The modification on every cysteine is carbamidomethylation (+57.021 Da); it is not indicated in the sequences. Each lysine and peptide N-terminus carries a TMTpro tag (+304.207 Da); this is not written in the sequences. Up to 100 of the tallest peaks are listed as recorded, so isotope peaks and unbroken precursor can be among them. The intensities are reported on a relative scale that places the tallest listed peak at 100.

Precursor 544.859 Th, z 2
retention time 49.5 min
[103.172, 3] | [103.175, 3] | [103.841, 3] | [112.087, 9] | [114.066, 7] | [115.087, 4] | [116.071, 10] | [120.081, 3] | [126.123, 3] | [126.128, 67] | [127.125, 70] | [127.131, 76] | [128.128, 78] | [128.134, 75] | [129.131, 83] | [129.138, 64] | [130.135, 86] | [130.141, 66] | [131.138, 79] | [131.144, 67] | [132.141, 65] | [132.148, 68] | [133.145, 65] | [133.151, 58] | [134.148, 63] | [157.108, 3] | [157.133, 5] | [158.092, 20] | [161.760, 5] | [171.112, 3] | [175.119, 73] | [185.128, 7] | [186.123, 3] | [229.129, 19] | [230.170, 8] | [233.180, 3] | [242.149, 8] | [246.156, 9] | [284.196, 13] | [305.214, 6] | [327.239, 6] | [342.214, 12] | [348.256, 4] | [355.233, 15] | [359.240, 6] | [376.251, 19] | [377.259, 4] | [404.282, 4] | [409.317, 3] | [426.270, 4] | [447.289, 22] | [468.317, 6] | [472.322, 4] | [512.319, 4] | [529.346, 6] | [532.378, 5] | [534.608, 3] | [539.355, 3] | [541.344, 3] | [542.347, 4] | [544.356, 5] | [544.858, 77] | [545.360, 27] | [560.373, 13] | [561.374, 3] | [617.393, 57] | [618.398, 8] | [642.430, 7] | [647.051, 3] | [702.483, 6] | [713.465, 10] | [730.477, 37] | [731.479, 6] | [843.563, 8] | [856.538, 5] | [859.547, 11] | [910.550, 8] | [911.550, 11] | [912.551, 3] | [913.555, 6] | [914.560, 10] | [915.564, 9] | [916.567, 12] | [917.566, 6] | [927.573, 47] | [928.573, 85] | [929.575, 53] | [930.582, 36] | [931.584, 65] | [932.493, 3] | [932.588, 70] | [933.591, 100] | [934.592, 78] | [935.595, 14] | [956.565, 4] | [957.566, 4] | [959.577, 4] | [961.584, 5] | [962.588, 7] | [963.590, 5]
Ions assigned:
ion	m/z
y1 +R	175.119
y2 +A	246.156
y3 +L	359.240
y4 +L	472.322
y5 +G	529.346
y6 +I	642.430
y7 +A	713.465
b1 +A	376.251
b2 +A	447.289
b3 +I	560.373
b4 +G	617.393
b5 +L	730.477
b6 +L	843.563
y1-H2O	157.108
y1-NH3	158.092
y2-NH3	229.129
y3-NH3	342.214
y5-NH3	512.319
a1	348.256
a3	532.378
a5	702.483
precursor^2	544.858
int AIG	242.149
int IGL	284.196
int AIGL	355.233
R-NH3 immonium	112.087
whole tag	305.214
tag reporter	126.123
tag reporter	126.128
tag reporter	127.125
tag reporter	127.131
tag reporter	128.128
tag reporter	128.134
tag reporter	129.131
tag reporter	129.138
tag reporter	130.135
tag reporter	130.141
tag reporter	131.138
tag reporter	131.144
tag reporter	132.141
tag reporter	132.148
tag reporter	133.145
tag reporter	133.151
tag reporter	134.148
precursor^2 iso1	545.360
b3 iso1	561.374
b4 iso1	618.398
b5 iso1	731.479
Peptide: AAIGLLAR
Estimated confidence: confident, 99%
Alternatives: none
Mods: only the fixed ones; Calculated monoisotopic mass: 1087.7038 Da; Matched intensity: 68%; From protein: Adenine phosphoribosyltransferase (APRT, P07741); Residues: 41-48; Organism: Homo sapiens; Residues whose order the peaks leave open: none

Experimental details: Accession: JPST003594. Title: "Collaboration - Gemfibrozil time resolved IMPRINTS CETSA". Species of origin: Homo sapiens. Sample conditions: strain: PC3; fraction: 18. Enzyme used for proteolysis: trypsin. The spectra come from Q Exactive, and fragmentation was by HCD.